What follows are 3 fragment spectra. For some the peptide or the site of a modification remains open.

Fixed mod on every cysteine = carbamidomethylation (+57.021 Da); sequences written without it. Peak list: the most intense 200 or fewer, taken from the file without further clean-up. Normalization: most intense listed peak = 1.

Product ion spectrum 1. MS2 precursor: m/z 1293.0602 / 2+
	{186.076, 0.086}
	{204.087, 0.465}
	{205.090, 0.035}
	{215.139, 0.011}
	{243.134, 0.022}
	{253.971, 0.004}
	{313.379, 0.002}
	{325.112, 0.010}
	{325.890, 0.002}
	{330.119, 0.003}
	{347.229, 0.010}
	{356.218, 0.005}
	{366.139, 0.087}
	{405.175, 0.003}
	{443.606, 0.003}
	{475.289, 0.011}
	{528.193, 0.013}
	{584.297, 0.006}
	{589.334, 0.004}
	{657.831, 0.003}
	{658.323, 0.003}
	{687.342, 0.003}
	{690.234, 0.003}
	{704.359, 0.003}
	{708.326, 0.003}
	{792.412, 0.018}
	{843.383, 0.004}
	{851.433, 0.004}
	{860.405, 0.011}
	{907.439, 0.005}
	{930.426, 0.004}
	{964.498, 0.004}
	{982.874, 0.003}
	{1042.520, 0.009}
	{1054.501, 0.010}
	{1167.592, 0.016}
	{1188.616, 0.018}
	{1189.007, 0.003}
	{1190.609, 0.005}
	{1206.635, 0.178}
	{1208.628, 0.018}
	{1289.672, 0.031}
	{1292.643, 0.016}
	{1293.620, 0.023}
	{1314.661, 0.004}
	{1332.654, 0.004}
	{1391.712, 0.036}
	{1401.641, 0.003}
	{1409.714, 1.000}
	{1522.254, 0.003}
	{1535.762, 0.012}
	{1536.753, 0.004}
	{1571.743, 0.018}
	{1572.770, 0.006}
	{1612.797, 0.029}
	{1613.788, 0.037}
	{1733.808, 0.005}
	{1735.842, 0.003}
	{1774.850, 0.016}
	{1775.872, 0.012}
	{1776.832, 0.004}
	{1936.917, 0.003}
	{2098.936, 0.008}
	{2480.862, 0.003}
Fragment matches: Y1+ (1409.714) | HexNAc (204.087) | Y0+ (1206.635) | HexHexNAc (366.139) | HexNAc-H2O (186.076) | Y2+ isotope (1613.788) | HexNAc isotope (205.090) | Y2+ (1612.797) | b2+ (243.134) | Y3+ (1774.850) | Hex2HexNAc (528.193) | b7+ (860.405) | a2+ (215.139) | y4+ (475.289) | y3+ (347.229)
Peptide matches:
1. LELFDN[+1378.4757]QSIK: good
Precursor error: +0.4 ppm
Explained intensity: 84%
Protein: Vitellogenin (NEMVEDRAFT_v1g205229, A7S177)
Neutral mass: 2584.106 Da
Order not fixed by the main ion series: L1-E2, L3-N6, S8-K10

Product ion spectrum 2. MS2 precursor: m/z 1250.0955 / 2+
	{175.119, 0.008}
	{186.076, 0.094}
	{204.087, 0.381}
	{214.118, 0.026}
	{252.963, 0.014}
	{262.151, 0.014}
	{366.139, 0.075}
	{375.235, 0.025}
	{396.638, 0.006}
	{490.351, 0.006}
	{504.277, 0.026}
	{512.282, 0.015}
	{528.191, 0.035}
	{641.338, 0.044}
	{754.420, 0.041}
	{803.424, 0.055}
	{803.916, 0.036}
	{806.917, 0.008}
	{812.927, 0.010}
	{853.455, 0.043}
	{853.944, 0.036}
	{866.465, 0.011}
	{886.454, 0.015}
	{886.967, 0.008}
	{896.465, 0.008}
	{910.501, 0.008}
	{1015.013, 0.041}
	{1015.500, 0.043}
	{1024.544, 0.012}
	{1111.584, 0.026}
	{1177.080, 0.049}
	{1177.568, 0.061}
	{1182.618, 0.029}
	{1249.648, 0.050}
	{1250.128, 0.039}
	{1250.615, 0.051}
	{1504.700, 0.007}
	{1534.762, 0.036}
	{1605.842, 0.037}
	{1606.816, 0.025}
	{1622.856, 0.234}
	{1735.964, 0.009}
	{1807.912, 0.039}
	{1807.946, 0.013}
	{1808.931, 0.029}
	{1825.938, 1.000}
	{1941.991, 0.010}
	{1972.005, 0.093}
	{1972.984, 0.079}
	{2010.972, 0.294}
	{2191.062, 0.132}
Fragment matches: Y1+ (1825.938) | HexNAc (204.087) | Y0+ (1622.856) | Y3+ (2191.062) | HexNAc-H2O (186.076) | Y1+Fuc+ (1972.005) | HexHexNAc (366.139) | y5+ (641.338) | Y2++ (1015.013) | y6+ (754.420) | Hex2HexNAc (528.191) | y11+ (1182.618) | y10+ (1111.584) | y4+ (504.277) | b2+ (214.118) | y3+ (375.235) | b5+ (512.282) | y2+ (262.151) | y9+ (1024.544)
Peptide matches:
1. VNLN[+876.3223]ASNGVLHELSR: good
Precursor error: +0.2 ppm
Explained intensity: 67%
Neutral mass: 2498.176 Da
Order not fixed by the main ion series: V1-N2, L3-N4, N7-V9, S14-R15

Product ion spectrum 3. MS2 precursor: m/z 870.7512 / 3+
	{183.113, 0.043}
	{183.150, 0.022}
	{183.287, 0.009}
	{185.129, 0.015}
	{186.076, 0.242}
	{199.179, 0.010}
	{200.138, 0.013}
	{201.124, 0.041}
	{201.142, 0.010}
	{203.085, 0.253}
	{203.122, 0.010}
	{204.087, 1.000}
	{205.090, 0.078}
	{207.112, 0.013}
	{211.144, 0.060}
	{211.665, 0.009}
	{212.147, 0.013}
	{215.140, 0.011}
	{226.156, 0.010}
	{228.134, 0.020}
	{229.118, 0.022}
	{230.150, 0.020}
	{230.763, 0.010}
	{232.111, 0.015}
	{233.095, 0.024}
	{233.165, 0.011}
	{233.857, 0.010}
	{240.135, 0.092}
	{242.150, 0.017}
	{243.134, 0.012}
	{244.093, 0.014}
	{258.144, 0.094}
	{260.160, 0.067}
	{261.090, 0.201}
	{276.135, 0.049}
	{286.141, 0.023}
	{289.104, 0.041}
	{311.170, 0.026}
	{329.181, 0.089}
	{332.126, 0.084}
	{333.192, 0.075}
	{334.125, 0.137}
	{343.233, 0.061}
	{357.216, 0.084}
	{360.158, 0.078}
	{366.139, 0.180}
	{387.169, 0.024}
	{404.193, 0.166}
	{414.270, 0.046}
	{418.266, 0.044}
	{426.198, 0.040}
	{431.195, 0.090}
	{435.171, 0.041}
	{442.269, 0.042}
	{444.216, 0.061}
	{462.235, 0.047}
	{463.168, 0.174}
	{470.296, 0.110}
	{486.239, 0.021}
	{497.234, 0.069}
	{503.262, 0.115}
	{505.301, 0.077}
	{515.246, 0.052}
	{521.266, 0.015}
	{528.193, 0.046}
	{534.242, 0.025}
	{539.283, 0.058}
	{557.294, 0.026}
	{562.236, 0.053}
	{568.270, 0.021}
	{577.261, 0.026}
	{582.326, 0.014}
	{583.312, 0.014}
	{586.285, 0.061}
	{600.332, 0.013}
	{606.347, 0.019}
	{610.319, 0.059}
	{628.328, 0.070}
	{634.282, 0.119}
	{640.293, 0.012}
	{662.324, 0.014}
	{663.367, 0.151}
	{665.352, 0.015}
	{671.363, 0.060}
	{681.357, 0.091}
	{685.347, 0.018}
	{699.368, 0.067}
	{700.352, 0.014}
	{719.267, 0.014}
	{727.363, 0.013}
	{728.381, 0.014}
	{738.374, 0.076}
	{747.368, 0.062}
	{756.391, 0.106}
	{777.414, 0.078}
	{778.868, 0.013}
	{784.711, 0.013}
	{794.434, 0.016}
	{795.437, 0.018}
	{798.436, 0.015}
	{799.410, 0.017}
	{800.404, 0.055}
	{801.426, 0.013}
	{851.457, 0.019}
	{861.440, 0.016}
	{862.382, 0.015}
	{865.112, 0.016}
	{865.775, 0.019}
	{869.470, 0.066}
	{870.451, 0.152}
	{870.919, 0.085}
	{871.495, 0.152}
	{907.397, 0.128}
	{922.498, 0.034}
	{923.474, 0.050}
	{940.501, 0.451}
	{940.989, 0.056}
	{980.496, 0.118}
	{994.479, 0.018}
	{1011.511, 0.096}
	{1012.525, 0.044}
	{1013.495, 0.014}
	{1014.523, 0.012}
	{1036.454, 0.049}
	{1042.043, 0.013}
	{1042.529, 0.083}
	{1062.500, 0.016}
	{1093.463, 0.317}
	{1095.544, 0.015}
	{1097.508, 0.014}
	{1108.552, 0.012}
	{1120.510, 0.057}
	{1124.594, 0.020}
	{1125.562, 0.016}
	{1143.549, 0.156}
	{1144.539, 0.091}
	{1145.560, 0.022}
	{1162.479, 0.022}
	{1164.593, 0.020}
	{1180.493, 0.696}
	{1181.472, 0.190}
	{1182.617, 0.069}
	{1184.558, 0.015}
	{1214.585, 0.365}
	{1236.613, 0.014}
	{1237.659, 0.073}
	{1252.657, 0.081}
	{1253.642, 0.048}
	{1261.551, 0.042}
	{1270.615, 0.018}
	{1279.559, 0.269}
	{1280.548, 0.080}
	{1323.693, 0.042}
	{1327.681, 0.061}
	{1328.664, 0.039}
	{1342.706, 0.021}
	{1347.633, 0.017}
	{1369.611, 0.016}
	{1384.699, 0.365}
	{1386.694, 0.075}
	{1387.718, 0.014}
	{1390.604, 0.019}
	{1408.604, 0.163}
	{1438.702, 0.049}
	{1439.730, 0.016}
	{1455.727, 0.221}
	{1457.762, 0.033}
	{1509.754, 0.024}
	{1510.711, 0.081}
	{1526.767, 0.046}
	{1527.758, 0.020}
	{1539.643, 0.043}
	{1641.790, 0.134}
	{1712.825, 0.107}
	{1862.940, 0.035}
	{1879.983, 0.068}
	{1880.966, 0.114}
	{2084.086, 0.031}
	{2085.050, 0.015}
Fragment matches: none
Peptide matches: no confident match
Neutral mass: 2609.232 Da

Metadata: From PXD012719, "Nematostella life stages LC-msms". Origin (species): Nematostella vectensis. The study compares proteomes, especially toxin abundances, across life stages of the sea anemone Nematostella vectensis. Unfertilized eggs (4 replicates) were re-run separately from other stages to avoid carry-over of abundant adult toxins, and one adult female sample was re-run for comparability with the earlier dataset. Proteins were proteolysed with trypsin. Instrument = Q Exactive. Processing: isotope clusters collapsed and converted to charge 1; other peaks left as measured.